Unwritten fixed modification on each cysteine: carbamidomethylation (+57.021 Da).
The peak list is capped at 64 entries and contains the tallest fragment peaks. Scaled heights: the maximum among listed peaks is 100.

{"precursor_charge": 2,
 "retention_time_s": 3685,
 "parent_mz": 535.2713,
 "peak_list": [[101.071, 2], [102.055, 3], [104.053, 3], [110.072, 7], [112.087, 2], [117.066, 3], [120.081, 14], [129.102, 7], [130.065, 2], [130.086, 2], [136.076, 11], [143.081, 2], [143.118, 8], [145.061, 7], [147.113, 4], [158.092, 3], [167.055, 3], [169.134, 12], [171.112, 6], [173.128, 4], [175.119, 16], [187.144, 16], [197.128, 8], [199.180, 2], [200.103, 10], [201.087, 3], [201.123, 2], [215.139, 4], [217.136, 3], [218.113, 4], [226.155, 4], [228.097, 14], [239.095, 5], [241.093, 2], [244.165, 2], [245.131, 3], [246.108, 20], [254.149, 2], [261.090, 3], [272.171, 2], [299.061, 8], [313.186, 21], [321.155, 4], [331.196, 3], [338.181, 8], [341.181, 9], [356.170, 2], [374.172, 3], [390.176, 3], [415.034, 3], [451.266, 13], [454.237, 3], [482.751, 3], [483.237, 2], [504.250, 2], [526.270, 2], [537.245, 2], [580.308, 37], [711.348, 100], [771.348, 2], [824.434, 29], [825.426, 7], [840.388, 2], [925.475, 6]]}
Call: SGTIMEIYR
Probability: 0.99
Chemical formula: C46H76N12O15S; Theoretical neutral mass: 1068.5274 Da; Share of listed intensity explained: 68%; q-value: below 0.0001; Source protein: Pantothenate kinase 2 (Mp_3g24740, A0AAF6B4G1); Taxon: Marchantia polymorpha; Neutral mass: 1068.528 Da; Stretches of unproven order: S1-G2
Fragment matches: E immonium at 102.055, M immonium at 104.053, R-17 immonium at 112.087, a2 at 117.066, Y immonium at 136.076, b2 at 145.061, y1-17 at 158.092, y1 at 175.119, internal TI-28 at 187.144, internal TI-18 at 197.128, internal TI at 215.139, internal IM-28 at 217.136, a3 at 218.113, b3-18 at 228.097, internal IM at 245.131, b3 at 246.108, internal ME at 261.090, y2-17 at 321.155, y2 at 338.181, b4-18 at 341.181, internal IME at 374.172, y3 at 451.266, y7-18^2 at 454.237, y8-18^2 at 482.751, y8-17^2 at 483.237, precursor-18^2 at 526.270, y4 at 580.308, y5 at 711.348, y6 at 824.434, y7 at 925.475

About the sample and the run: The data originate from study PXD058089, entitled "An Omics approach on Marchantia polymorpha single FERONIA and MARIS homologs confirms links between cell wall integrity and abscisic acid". Sample from Marchantia polymorpha. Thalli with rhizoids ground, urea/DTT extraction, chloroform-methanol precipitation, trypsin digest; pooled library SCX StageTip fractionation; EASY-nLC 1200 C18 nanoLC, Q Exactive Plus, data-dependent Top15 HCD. Experimental condition: run type: fraction series; material: thallus with rhizoids; pooled conditions: Tak-1, Tak-2, Mpfer-1, Mpmri-1; extract: strong cation exchange fractionation; fraction: SCX fraction 8. Proteolysis: trypsin. The measurements used Q Exactive Plus as the mass spectrometer and HCD for fragmentation.